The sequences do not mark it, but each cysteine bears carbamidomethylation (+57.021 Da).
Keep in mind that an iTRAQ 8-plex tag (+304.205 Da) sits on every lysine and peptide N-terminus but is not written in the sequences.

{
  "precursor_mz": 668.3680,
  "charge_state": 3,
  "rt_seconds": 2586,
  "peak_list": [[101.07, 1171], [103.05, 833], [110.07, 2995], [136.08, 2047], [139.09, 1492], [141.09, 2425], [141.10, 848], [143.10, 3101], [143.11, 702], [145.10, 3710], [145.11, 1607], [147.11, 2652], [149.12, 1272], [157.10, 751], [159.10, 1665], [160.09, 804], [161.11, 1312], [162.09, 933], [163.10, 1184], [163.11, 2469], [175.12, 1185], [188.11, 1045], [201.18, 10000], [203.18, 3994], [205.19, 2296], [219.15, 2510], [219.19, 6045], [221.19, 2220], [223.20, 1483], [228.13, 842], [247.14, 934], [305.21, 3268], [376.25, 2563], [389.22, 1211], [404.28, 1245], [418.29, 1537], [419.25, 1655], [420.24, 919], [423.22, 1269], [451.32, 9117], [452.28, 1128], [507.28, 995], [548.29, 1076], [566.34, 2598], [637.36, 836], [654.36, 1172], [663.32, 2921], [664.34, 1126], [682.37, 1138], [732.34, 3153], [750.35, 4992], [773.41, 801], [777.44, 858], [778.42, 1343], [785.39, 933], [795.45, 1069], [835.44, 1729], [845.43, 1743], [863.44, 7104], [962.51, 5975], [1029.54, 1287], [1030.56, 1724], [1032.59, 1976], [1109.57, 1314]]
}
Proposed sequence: NEDSLVFVQTDK - confident, 99%
PTMs: only the fixed ones
Chemical formula: C74[13C]14H143N21[15N]2O29
Calculated monoisotopic mass: 2002.0832 Da
Precursor error: -0.5 ppm
Intensity explained: 38%
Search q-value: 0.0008
Organism: Homo sapiens
Precursor neutral mass: 2002.082 Da
Ion assignments:
101.07	imm(Q)
305.21	cleaved tag
389.22	y4-H2O^2+
419.25	b1
451.32	y1
548.29	b2
566.34	y2
663.32	b3
732.34	b4-H2O
750.35	b4
777.44	y4-H2O
778.42	y4-NH3
795.45	y4
835.44	a5
845.43	b5-H2O
863.44	b5
962.51	b6
1109.57	b7

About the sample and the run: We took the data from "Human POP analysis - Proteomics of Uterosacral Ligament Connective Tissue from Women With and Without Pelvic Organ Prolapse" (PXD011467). Organism(s): Homo sapiens. Sample details: material: uterosacral ligament connective tissue. The peptides result from digestion with trypsin. Mass spectrometer: Q Exactive.